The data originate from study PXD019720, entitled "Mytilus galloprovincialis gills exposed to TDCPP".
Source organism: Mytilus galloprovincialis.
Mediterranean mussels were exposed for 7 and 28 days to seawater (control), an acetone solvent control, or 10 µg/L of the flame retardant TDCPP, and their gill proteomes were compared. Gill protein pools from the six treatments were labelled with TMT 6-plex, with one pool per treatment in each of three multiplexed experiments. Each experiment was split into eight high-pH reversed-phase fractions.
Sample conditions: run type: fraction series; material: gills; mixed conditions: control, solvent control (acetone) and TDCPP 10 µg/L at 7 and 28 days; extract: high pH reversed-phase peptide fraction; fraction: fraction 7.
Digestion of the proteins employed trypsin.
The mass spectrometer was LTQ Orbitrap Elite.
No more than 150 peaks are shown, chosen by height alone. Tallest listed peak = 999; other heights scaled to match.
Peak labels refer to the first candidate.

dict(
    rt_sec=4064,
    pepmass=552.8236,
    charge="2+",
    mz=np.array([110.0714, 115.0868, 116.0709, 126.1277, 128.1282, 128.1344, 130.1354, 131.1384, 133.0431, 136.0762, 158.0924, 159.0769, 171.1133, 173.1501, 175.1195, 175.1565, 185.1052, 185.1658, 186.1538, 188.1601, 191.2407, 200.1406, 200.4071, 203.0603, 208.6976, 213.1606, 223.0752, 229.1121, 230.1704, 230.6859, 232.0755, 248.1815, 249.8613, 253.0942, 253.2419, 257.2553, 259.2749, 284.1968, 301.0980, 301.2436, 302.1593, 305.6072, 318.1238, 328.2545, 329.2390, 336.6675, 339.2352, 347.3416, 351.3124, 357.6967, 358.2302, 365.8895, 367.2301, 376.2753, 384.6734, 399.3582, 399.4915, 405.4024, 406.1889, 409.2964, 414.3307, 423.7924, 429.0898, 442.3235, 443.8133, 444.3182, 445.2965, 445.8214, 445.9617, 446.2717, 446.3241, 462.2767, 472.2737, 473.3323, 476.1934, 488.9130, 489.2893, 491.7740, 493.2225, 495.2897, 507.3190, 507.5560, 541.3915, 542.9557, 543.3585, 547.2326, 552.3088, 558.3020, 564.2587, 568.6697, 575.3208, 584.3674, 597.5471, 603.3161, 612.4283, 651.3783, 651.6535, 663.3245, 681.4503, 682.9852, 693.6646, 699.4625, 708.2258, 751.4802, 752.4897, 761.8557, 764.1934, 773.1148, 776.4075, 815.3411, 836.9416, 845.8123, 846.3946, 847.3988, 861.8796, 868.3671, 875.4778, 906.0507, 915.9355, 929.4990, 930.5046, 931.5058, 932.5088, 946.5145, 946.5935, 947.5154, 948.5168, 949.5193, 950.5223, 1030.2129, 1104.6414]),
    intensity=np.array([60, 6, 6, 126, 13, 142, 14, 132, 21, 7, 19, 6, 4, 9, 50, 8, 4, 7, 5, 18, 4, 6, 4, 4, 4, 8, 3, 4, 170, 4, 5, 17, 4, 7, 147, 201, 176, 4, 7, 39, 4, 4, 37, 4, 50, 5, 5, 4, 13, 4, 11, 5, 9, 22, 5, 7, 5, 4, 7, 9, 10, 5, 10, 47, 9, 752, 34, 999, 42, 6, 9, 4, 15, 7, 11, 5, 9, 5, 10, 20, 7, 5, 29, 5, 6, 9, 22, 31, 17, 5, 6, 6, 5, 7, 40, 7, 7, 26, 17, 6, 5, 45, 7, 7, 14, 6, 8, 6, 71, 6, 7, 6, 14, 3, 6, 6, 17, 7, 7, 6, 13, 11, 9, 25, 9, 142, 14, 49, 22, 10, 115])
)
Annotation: 175.1195 y1 +R, 406.1889 y3 +AC[+57.0215], 493.2225 y4 +S, 564.2587 y5 +A, 663.3245 y6 +V, 776.4075 y7 +I, 329.2390 b1 +[+229.1629]-V, 442.3235 b2 +I, 541.3915 b3 +V, 612.4283 b4 +A, 699.4625 b5 +S, 158.0924 y1-17, 318.1238 y2-17, 476.1934 y4-17, 547.2326 y5-17, 681.4503 b5-18, 752.4897 b6-18, 301.2436 a1, 414.3307 a2, 1104.6414 precursor, 133.0431 imm. C(cam), 230.1704 tag ion, 126.1277 reporter, 128.1282 reporter, 128.1344 reporter, 130.1354 reporter, 131.1384 reporter
Candidate: [+229.1629]-VIVASAC[+57.0215]R
ID confidence: 90%
PTMs: a TMT 6/10/11-plex tag on the N-terminus and carbamidomethylation on C7
Molecular formula: C44[13C]4H86N13[15N]O13S
Theoretical neutral mass: 1103.6324 Da
Error: +0.2 ppm
Bonds covered: 6 of 7
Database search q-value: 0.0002
Neutral mass: 1103.633 Da
Residues the ladder does not order: A6-C7